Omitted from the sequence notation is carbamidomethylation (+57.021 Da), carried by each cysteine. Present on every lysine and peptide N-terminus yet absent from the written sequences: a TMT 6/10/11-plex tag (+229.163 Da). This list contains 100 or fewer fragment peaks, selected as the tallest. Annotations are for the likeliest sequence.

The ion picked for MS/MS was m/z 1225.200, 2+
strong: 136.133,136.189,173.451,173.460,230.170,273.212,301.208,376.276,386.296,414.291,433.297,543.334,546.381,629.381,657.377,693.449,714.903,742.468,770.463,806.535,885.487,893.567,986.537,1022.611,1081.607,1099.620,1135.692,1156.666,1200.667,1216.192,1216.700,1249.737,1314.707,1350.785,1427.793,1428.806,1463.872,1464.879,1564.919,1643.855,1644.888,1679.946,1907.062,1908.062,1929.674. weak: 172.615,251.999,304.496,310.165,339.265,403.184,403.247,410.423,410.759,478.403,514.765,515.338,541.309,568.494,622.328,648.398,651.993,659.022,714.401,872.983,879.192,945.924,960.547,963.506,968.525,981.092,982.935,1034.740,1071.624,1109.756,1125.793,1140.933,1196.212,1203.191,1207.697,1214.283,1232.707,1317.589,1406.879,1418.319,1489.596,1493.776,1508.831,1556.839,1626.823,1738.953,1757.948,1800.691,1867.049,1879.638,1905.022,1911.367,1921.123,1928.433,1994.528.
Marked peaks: 230.170 (whole tag), 273.212 (a(1)), 301.208 (b(1)), 376.276 (y(1)), 386.296 (a(2)), 414.291 (b(2)), 433.297 (y(2)), 515.338 (a(3)), 543.334 (b(3)), 546.381 (y(3)), 629.381 (a(4)), 657.377 (b(4)), 693.449 (y(4)), 742.468 (a(5)), 770.463 (b(5)), 806.535 (y(5)), 885.487 (b(6)), 893.567 (y(6)), 968.525 (b(7)-18), 986.537 (b(7)), 1022.611 (y(7)), 1071.624 (a(8)), 1081.607 (b(8)-18), 1099.620 (b(8)), 1135.692 (y(8)), 1200.667 (b(9)), 1216.192 (p-18^2+), 1216.700 (p-17^2+), 1232.707 (y(9)-17), 1249.737 (y(9)), 1314.707 (b(10)), 1350.785 (y(10)), 1427.793 (b(11)), 1428.806 (b(11) isotope), 1463.872 (y(11)), 1464.879 (y(11) isotope), 1556.839 (b(12)), 1564.919 (y(12)), 1679.946 (y(13)), 1738.953 (b(14)-18), 1907.062 (y(15)), 1908.062 (y(15) isotope)
Putative IDs:
#1 AIENIDTLTNLESLFLGK - 99%
Modified residues: only the fixed ones | Elemental formula: C105[13C]8H187N23[15N]2O34 | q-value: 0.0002 | Protein match: Protein phosphatase 1 regulatory subunit 7 (PPP1R7, Q15435) | Precursor neutral mass: 2448.385 Da | Order taken from the database: none

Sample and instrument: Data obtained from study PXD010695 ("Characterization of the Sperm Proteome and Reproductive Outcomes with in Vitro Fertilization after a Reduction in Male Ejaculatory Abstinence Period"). Species of origin: Homo sapiens. Sample conditions: material: sperm from semen; clinical group: normal. enzyme=trypsin. Spectra were recorded on Orbitrap Fusion using HCD fragmentation.